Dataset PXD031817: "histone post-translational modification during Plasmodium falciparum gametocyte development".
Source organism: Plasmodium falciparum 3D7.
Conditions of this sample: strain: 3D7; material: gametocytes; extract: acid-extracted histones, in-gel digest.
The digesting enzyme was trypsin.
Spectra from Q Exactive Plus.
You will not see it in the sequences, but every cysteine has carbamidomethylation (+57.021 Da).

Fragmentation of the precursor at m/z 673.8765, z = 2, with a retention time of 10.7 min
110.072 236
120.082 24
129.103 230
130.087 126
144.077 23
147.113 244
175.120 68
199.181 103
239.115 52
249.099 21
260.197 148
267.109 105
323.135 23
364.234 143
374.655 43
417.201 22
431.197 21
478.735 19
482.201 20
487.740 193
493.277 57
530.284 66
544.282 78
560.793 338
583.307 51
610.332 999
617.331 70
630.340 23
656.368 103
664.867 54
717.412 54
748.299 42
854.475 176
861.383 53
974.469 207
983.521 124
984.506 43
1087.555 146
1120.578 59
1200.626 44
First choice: LLHEHTNEIIK - very high, 99%
Formula: C60H99N17O18; Share of listed intensity explained: 66%; Cleavages seen: 8 of 10; Observed mass: 1345.738 Da; Residues the ladder does not order: T6-E8
Peak identities: 147.11 = y1, 260.20 = y2, 717.41 = y6, 854.48 = y7, 983.52 = y8, 1120.58 = y9, 560.79 = y9²⁺, 617.33 = y10²⁺, 364.23 = b3, 493.28 = b4, 630.34 = b5, 974.47 = b8, 487.74 = b8²⁺, 1087.56 = b9, 544.28 = b9²⁺, 1200.63 = b10, 129.10 = y1-H2O, 130.09 = y1-NH3, 478.74 = b8-H2O²⁺, 199.18 = a2, 664.87 = precursor-H2O²⁺, 239.12 = HT internal, 249.10 = HE-H2O internal, 267.11 = HE internal, 482.20 = EHTN internal, 110.07 = Imm-H